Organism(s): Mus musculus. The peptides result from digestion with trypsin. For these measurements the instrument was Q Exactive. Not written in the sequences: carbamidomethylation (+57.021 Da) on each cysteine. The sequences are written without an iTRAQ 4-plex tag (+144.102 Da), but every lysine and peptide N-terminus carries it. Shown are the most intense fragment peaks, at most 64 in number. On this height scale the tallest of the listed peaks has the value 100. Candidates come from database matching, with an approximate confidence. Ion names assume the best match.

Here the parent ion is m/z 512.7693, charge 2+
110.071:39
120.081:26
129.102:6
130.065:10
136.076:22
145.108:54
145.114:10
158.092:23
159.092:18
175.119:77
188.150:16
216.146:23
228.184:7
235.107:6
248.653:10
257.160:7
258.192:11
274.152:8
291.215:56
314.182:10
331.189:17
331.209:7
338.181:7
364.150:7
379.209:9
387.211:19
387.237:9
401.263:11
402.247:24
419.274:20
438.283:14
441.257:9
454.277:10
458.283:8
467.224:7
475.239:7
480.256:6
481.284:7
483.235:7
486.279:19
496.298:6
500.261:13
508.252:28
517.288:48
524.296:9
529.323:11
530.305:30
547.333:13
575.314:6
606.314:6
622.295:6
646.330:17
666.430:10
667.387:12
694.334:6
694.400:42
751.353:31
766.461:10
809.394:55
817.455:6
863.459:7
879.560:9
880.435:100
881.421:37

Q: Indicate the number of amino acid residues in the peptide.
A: 7 residues long.

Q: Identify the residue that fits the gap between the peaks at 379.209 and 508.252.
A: The peaks are 129.043 apart, matching glutamate (E) with residue mass 129.043.

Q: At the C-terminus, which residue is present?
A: Arginine (R)

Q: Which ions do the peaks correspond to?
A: y1 +R 175.12, y3 +GV 331.21, y4 +W 517.29, y5 +E 646.33, y6 +Y 809.39, b1 +A 216.15, b2 +Y 379.21, b3 +E 508.25, b4 +W 694.33, b5 +G 751.35, y1-NH3 158.09, y2-NH3 257.16, y3-NH3 314.18, y4-NH3 500.26, a1 188.15, a3 480.26, imm(Y) 136.08, imm(W) 159.09, cleaved tag 145.11

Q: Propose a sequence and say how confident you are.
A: AYEWGVR
Conf.: 99%
Alternative assignments: none found

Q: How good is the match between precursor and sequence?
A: m/z (calc) = 512.7703; error = -1.9 ppm.